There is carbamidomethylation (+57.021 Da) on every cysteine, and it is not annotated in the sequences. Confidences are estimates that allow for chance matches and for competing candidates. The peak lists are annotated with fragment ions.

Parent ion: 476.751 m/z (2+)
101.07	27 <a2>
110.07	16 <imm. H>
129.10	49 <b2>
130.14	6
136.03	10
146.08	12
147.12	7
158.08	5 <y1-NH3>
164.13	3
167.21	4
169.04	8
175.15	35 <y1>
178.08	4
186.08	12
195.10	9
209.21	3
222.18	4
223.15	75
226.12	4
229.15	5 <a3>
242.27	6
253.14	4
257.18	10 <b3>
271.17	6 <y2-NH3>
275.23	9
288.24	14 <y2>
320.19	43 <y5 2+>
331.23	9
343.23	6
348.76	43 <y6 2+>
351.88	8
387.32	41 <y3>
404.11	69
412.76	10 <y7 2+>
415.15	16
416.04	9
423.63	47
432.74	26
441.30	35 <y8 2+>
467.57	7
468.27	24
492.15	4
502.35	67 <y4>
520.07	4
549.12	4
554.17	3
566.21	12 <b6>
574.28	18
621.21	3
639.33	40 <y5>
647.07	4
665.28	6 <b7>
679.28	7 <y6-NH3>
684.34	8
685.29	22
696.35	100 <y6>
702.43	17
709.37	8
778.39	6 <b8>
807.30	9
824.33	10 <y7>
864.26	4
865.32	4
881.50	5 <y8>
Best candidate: AGQGHDVLR - 0.99
Modified residues: none | Molecular formula: C39H65N15O13 | Calculated monoisotopic mass: 951.4886 Da | Matched intensity: 53% | Measured neutral mass: 951.487 Da | Residues the ladder does not order: none

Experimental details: Cell lysates digested, fractionated, analysed by LC-MS/MS on an Orbitrap Fusion Lumos. Cleaved with trypsin. The experiment used Orbitrap Fusion Lumos as its mass spectrometer. Fragment masses are of low resolution, good to about 0.5 m/z.